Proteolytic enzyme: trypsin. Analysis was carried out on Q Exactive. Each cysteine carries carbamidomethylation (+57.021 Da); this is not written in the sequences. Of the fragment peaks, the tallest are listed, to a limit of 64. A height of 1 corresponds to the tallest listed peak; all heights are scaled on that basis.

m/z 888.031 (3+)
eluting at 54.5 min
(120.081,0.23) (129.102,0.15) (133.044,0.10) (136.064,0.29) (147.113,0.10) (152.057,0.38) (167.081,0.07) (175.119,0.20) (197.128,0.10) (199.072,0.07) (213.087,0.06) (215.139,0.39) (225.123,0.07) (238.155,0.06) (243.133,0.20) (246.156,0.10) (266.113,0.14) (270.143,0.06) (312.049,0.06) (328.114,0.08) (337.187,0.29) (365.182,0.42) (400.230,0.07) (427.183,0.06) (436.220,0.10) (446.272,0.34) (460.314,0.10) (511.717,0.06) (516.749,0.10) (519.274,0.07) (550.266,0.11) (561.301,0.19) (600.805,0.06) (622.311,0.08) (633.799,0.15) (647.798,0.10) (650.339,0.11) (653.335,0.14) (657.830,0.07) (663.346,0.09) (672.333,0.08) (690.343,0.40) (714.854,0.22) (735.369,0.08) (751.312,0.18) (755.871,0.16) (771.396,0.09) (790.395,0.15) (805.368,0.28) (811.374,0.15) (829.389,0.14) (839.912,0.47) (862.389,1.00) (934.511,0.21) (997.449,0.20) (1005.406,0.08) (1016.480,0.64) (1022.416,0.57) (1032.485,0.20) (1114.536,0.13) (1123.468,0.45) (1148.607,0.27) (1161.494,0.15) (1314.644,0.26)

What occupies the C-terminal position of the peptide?
R, arginine.

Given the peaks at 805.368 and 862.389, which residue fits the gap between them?
The spacing of 57.021 matches glycine (G), whose residue mass is 57.021.

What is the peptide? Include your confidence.
ELFSSHQWVS[+79.9663]EETCGDEDSLAR 95%

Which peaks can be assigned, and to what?
imm. F (120.081), imm. C(cam) (133.044), y1 (175.119), a2 (215.139), b2-18 (225.123), b2 (243.133), y2 (246.156), y4 (446.272), y9^2 (511.717), y5 (561.301), y6-18 (672.333), y6 (690.343), y7 (805.368), b7-18 (811.374), b7 (829.389), y8 (862.389), b8-18 (997.449), y9 (1022.416), b9 (1114.536), y10 (1123.468), y20-98^2 (1161.494)

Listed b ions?
b2, b7 and b9.

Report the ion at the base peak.
The identity of the m/z 862.389 peak is y8: the last 8 residues (GDEDSLAR), charge 1+.

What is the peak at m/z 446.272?
That peak, m/z 446.272, is y4: the last 4 residues (SLAR), charge 1+.

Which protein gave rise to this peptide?
Tyrosine-protein phosphatase non-receptor type 1 (Ptpn1, P35821), residues 326 to 347.